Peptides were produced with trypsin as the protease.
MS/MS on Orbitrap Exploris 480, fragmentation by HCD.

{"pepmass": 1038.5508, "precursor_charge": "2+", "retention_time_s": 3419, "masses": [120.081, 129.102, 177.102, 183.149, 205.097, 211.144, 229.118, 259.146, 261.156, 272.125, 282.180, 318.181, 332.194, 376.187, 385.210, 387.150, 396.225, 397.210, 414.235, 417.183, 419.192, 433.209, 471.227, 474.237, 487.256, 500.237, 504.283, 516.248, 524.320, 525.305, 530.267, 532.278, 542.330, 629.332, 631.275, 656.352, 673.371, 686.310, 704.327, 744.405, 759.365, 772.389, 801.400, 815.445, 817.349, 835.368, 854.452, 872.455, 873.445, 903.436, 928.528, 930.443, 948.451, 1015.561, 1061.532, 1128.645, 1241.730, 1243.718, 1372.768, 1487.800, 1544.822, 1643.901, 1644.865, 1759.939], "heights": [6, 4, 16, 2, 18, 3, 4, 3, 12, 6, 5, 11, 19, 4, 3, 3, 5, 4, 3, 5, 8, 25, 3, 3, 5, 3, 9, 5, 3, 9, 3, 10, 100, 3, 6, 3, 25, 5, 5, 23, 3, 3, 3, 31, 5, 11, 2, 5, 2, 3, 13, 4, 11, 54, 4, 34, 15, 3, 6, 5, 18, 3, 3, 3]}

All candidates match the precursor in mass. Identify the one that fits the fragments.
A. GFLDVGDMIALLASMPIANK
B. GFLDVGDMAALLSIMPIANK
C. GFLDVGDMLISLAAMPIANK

C = GFLDVGDMLISLAAMPIANK. How many b and y ions match? 18 for A, 16 for B and 22 for C.

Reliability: 99%
Matched peaks: imm F at 120.081, y1-H2O at 129.102, a2 at 177.102, int(PI-CO) at 183.149, b2 at 205.097, int(PI) at 211.144, int(LD) at 229.118, y2 at 261.156, int(DVG) at 272.125, int(PIA) at 282.180, b3 at 318.181, y3 at 332.194, int(FLD) at 376.187, int(LDVG) at 385.210, int(DVGD) at 387.150, int(PIAN) at 396.225, int(GDML) at 417.183, b4 at 433.209, a5 at 504.283, y5-NH3 at 525.305, b5 at 532.278, y5 at 542.330, y6 at 673.371, b7-H2O at 686.310, b7 at 704.327, y7 at 744.405, y8 at 815.445, b8-H2O at 817.349, b8 at 835.368, y9 at 928.528, b9-H2O at 930.443, b9 at 948.451, y10 at 1015.561, b10 at 1061.532, y11 at 1128.645, y12 at 1241.730, y13 at 1372.768, y14 at 1487.800, y15 at 1544.822, y16 at 1643.901